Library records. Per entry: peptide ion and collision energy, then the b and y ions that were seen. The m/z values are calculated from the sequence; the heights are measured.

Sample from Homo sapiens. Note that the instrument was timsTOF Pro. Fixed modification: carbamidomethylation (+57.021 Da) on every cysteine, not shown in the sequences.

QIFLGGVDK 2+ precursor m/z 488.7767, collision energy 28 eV
242.150=32 "b2"
262.140=89 "y2"
361.208=50 "y3"
418.230=52 "y4"
475.251=100 "y5"
588.335=95 "y6"
735.404=94 "y7"
830.441=7 "b8"
848.488=39 "y8"

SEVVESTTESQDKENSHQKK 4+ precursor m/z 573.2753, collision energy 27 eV
316.150=58 "b3"
415.219=37 "b4"
627.357=84 "y5"
631.293=47 "b6"
664.831=53 "y11²⁺"
741.400=21 "y6"
779.876=49 "y13²⁺"
830.400=63 "y14²⁺"
870.443=38 "y7"
873.916=100 "y15²⁺"
938.438=43 "y16²⁺"
987.972=26 "y17²⁺"
998.538=11 "y8"
1241.623=11 "y10"

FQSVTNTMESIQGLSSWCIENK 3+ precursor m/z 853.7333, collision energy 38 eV
261.156=83 "y2"
276.134=81 "b2"
363.166=57 "b3"
390.198=76 "y3"
425.200=52 "y6²⁺"
462.235=32 "b4"
503.282=77 "y4"
563.282=6 "b5"
597.285=27 "y10²⁺"
661.314=58 "y11²⁺"
663.313=49 "y5"
677.325=25 "b6"
761.372=29 "y13²⁺"
778.373=100 "b7"
849.392=57 "y6"
891.413=15 "y15²⁺"
909.413=35 "b8"
936.424=47 "y7"
941.937=34 "y16²⁺"
1023.456=70 "y8"
1038.456=24 "b9"
1049.483=43 "y18²⁺"
1125.488=42 "b10"
1136.541=11 "y9"
1193.562=33 "y10"
1321.620=16 "y11"
1423.652=14 "b13"
1434.705=17 "y12"

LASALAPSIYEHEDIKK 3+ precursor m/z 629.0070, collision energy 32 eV
272.160=28 "b3"
275.208=15 "y2"
343.198=42 "b4"
385.214=20 "y6²⁺"
388.292=13 "y3"
449.735=20 "y7²⁺"
456.282=16 "b5"
503.319=11 "y4"
527.319=8 "b6"
531.267=36 "y8²⁺"
587.809=14 "y9²⁺"
631.325=26 "y10²⁺"
632.361=12 "y5"
679.851=100 "y11²⁺"
711.404=11 "b8"
715.370=26 "y12²⁺"
769.420=15 "y6"
771.912=20 "y13²⁺"
807.430=7 "y14²⁺"
850.946=23 "y15²⁺"
886.465=24 "y16²⁺"
898.463=15 "y7"
1061.526=13 "y8"
1174.610=13 "y9"
1261.642=8 "y10"
1358.695=10 "y11"

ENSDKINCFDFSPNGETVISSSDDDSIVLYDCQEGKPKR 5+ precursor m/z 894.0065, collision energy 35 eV
303.214=58 "y2"
400.267=27 "y3"
481.206=26 "b8²⁺"
554.740=33 "b9²⁺"
585.383=50 "y5"
612.253=59 "b10²⁺"
640.806=100 "y10²⁺"
685.788=53 "b11²⁺"
687.331=65 "b6"
697.348=48 "y11²⁺"
714.426=53 "y6"
729.304=90 "b12²⁺"
746.882=55 "y12²⁺"
803.424=48 "y13²⁺"
834.852=83 "b14²⁺"
846.941=43 "y14²⁺"
863.362=36 "b15²⁺"
904.454=49 "y15²⁺"
927.884=29 "b16²⁺"
961.404=20 "b8"
961.967=71 "y16²⁺"
978.407=87 "b17²⁺"
1002.515=46 "y8"
1019.481=42 "y17²⁺"
1027.942=61 "b18²⁺"
1062.997=61 "y18²⁺"
1106.513=73 "y19²⁺"
1108.473=32 "b9"
1117.542=37 "y9"
1150.029=80 "y20²⁺"
1206.571=54 "y21²⁺"
1280.605=66 "y10"

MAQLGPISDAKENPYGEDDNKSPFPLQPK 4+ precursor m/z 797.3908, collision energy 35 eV
243.158=18 "y4²⁺"
244.166=81 "y2"
331.143=78 "b3"
413.745=33 "y7²⁺"
444.228=58 "b4"
501.249=56 "b5"
582.361=100 "y5"
635.843=76 "y11²⁺"
678.335=16 "b13²⁺"
729.429=59 "y6"
786.389=64 "y14²⁺"
798.418=50 "b8"
826.482=54 "y7"
867.920=83 "y15²⁺"
901.425=41 "b17²⁺"
913.514=28 "y8"
916.447=44 "y16²⁺"
1041.609=43 "y9"

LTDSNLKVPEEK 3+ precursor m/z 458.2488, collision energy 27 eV
276.155=44 "y2"
421.753=45 "y7²⁺"
502.251=100 "y4"
522.290=38 "y9²⁺"
531.241=43 "b5"
601.319=87 "y5"
630.328=58 "y11²⁺"
644.325=67 "b6"
729.414=35 "y6"
842.498=40 "y7"
956.541=57 "y8"
1043.573=12 "y9"

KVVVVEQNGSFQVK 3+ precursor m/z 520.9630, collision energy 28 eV
374.240=82 "y3"
390.206=100 "y7²⁺"
426.307=51 "b4"
521.308=68 "y4"
525.376=78 "b5"
608.340=27 "y5"
654.419=23 "b6"
665.362=40 "y6"
782.477=32 "b7"

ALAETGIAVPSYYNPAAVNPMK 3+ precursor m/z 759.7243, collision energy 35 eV
375.206=60 "y3"
414.226=71 "y8²⁺"
471.247=39 "y9²⁺"
489.249=65 "y4"
543.277=47 "b6"
588.317=39 "y5"
634.311=39 "y11²⁺"
656.361=70 "b7"
659.354=20 "y6"
726.353=86 "y13²⁺"
727.398=43 "b8"
730.392=29 "y7"
811.406=46 "y15²⁺"
826.467=50 "b9"
827.444=100 "y8"
896.459=58 "y17²⁺"
941.487=22 "y9"
1010.552=68 "b11"
1104.551=40 "y10"
1173.615=8 "b12"

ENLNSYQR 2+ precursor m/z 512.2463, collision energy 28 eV
244.093=93 "b2"
303.178=100 "y2"
357.177=61 "b3"
466.241=45 "y3"
553.273=33 "y4"
667.316=67 "y5"
780.400=46 "y6"